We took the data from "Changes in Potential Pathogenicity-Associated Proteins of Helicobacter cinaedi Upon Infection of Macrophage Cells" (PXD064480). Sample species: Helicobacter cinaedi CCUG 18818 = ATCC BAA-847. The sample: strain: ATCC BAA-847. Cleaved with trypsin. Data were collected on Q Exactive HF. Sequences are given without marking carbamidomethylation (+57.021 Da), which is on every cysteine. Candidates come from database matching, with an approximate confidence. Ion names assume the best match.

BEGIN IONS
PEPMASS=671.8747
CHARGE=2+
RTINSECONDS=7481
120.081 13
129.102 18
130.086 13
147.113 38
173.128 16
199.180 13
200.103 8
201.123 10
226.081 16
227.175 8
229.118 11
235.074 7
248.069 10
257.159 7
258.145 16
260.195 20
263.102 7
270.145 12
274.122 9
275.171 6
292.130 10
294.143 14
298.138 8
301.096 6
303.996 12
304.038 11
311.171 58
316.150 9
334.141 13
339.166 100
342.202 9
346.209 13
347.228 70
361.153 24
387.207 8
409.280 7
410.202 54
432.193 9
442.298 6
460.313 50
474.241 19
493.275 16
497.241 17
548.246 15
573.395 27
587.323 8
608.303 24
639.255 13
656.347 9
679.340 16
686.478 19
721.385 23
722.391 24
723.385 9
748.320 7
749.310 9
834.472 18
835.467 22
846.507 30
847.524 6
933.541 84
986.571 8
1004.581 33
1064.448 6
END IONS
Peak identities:
- 339.166: b3
- 933.541: y8
- 347.228: y3
- 311.171: a3
- 410.202: b4
- 460.313: y4
- 147.113: y1
- 1004.581: y9
- 846.507: y7
- 573.395: y5
- 361.153: int(SCL)
- 260.195: y2
- 686.478: y6
- 474.241: int(SCLI)
- 129.102: y1-H2O
- 173.128: int(LS-CO)
- 226.081: b2
- 639.255: b6-H2O
- 199.180: int(LI-CO)
- 130.086: y1-NH3
- 201.123: int(LS)
- 248.069: int(SC)
- 274.122: int(CL)
- 432.193: int(LASC)
- 387.207: int(CLI)
- 227.175: int(LI)
- 986.571: y9-H2O
- 442.298: y4-H2O
First choice: [Gln->pyro-Glu]-QNLASCLILSLK
Est. probability: 0.99
Modified residues: cyclisation to pyroglutamate on the N-terminus
Theoretical neutral mass: 1341.7326 Da
Precursor mass error: +1.7 ppm
Bond coverage: 10 of 11
Measured neutral mass: 1341.735 Da
Probable co-eluting peptide: LDSM[Oxidation]VGELDSILLDFAQK [z=3] - b2 229.118, y2 275.171, b3 316.150, y3 346.209, y4 493.275, y5 608.303, y6 721.385, b7 748.320, y7 834.472